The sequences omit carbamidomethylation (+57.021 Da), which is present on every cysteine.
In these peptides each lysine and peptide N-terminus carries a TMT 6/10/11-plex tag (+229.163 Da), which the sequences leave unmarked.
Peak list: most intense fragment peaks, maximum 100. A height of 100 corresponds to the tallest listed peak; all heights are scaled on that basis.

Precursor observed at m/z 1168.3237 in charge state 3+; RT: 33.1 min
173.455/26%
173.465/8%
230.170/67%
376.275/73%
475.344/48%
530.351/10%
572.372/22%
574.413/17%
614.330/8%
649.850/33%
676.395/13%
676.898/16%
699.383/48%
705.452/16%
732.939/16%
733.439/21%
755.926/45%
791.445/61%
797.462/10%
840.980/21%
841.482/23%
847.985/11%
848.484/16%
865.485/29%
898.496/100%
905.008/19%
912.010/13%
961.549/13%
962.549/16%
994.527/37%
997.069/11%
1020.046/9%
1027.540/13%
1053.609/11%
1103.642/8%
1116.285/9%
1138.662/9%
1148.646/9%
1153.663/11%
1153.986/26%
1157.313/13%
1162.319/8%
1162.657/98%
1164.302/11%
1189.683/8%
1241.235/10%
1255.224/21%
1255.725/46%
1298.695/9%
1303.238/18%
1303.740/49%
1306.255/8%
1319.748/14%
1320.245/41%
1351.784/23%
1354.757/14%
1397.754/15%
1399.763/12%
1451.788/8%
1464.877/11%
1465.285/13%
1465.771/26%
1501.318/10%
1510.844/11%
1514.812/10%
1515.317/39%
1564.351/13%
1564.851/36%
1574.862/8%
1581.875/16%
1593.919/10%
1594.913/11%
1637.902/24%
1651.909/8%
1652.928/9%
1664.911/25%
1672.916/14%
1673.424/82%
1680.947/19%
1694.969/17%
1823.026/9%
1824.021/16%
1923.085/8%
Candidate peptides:
1. SVRPNDEVTAVLAVQTELKECMVVK, secure, 99%
Modifications: only the fixed ones
Elemental formula: C144[13C]12H267N36[15N]3O46S2
Matched intensity: 76%
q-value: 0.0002
Organism: Homo sapiens
Fragment ions:
y1	376.28
y2	475.34
y3	574.41
y4	705.45
y5	865.49
y6	994.53
y7	1351.78
y7(2+)	676.40
y8	1464.88
y8(2+)	732.94
y9	1593.92
y9(2+)	797.46
y10	1694.97
y10(2+)	847.99
y11	1823.03
y11(2+)	912.01
y12(2+)	961.55
y13(2+)	997.07
y14(2+)	1053.61
y16(2+)	1138.66
y19(2+)	1303.24
b3	572.37
b6	898.50
b7	1027.54
b9(2+)	614.33
b10	1298.70
b10(2+)	649.85
b11	1397.75
b11(2+)	699.38
b12	1510.84
b12(2+)	755.93
b13	1581.88
b13(2+)	791.45
b14	1680.95
b14(2+)	840.98
b15(2+)	905.01
b17(2+)	1020.05
b19(2+)	1255.22
b20(2+)	1319.75
b21(2+)	1399.76
b22(2+)	1465.29
b23(2+)	1514.81
b24(2+)	1564.35
b13-NH3	1564.85
precursor-H2O(3+)	1162.32
precursor-NH3(3+)	1162.66
tag ion	230.17
y7(2+) iso1	676.90
y8(2+) iso1	733.44
b14(2+) iso1	841.48
y10(2+) iso1	848.48
b19(2+) iso1	1255.73
y19(2+) iso1	1303.74
b20(2+) iso1	1320.25
y9 iso1	1594.91
y11 iso1	1824.02

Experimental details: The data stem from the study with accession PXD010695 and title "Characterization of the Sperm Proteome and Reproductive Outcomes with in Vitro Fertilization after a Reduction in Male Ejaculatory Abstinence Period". organism=Homo sapiens. Conditions of this sample: material: sperm from semen; clinical group: normal. Digestion protease: trypsin. Note that the data were acquired on Orbitrap Fusion with HCD fragmentation.